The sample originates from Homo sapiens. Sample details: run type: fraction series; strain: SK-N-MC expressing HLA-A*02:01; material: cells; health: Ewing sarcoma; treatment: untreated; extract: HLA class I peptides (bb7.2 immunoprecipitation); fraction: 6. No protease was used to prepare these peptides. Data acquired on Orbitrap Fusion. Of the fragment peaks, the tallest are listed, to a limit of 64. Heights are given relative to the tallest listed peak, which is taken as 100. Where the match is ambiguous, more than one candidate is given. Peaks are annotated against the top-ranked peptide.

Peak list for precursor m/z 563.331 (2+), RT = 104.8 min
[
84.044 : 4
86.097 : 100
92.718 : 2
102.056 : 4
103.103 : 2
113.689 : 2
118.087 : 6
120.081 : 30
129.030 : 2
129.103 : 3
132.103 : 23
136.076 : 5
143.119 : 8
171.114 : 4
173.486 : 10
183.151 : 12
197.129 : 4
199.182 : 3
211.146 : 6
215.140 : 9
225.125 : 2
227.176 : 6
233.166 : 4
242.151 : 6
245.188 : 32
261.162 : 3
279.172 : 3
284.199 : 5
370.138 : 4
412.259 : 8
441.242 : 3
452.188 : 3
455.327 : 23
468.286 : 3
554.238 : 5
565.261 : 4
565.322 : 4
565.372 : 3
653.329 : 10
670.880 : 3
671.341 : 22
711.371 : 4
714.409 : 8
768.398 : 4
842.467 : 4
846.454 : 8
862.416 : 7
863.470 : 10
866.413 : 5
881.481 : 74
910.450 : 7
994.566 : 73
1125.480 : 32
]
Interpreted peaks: y1 +L (132.103); y2 +L (245.188); y4 +PI (455.327); y7 +DGS (714.409); y8 +Q (842.467); b2 +GL (171.114); b3 +L (284.199); b4 +Q (412.259); b7 +DGS (671.341); b8 +P (768.398); b9 +I (881.481); b10 +L (994.566); y2-H2O (227.176); b7-H2O (653.329); b9-H2O (863.470); a2 (143.119); internal PI-CO (183.151); internal PI (211.146); internal LQ (242.151); imm. Q-NH3 (84.044); imm. L/I (86.097)
Proposed sequence: GLLQDGSPILL 0.99
PTMs: none | Explained intensity: 70% | Cleavages seen: 7 of 10 | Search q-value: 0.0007 | Protein: Adhesion G protein-coupled receptor E2 (ADGRE2, Q9UHX3) | Residues: 435-445 | Organism: Homo sapiens | Neutral mass: 1124.647 Da